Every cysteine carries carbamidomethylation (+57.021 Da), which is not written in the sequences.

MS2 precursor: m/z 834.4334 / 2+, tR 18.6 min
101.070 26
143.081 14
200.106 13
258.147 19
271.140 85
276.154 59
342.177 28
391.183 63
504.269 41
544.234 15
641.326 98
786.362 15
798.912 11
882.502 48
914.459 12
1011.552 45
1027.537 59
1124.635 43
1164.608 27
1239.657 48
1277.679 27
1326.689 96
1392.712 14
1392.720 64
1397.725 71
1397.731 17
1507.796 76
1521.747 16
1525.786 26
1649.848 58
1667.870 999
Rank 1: AAQASDLEKIHLDEK (firm, 99%)
Molecular formula: C71H118N20O26
Monoisotopic mass: 1666.8526 Da
Precursor mass error: -0.2 ppm
Bond coverage: 14 of 14
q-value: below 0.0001
Taxon: Homo sapiens
Interpreted peaks: 276.154 y2; 391.183 y3; 504.269 y4; 641.326 y5; 882.502 y7; 1011.552 y8; 1124.635 y9; 1239.657 y10; 1326.689 y11; 1397.725 y12; 1525.786 y13; 798.912 y14++; 143.081 b2; 271.140 b3; 342.177 b4; 544.234 b6; 786.362 b8; 914.459 b9; 1027.537 b10; 1164.608 b11; 1277.679 b12; 1392.712 b13; 1521.747 b14; 258.147 y2-H2O; 1667.870 p; 101.070 immonium Q

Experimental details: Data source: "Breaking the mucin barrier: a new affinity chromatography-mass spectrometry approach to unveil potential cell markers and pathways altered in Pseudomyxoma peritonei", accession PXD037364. The study's record names Homo sapiens and Trypanosoma cruzi cruzi. The peptides result from digestion with trypsin. Spectra from TripleTOF 6600.